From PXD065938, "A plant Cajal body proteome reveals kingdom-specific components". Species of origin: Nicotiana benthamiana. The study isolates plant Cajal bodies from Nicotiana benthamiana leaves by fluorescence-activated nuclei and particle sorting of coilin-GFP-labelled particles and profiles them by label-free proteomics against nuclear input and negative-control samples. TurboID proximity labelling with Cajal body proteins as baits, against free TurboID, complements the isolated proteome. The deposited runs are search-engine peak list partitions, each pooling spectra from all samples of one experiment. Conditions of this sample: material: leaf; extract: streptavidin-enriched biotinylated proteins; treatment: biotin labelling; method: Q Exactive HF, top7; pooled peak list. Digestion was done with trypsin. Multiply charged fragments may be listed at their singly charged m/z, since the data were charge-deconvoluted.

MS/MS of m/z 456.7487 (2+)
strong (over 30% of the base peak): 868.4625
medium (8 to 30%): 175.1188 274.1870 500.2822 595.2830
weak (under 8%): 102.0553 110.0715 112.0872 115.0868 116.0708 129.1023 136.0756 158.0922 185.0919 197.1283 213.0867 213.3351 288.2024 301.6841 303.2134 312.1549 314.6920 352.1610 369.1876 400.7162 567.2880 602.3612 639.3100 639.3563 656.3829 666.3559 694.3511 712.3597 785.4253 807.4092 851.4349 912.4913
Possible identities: {"(+26)-TERPEVR": "80%"}
Observed mass: 911.483 Da
Annotated peaks: 102.0553 (imm. E), 112.0872 (imm. R-NH3), 158.0922 (y1-NH3), 175.1188 (y1), 274.1870 (y2), 500.2822 (y4), 639.3100 (b5), 639.3563 (y5-NH3), 656.3829 (y5), 785.4253 (y6), 912.4913 (precursor)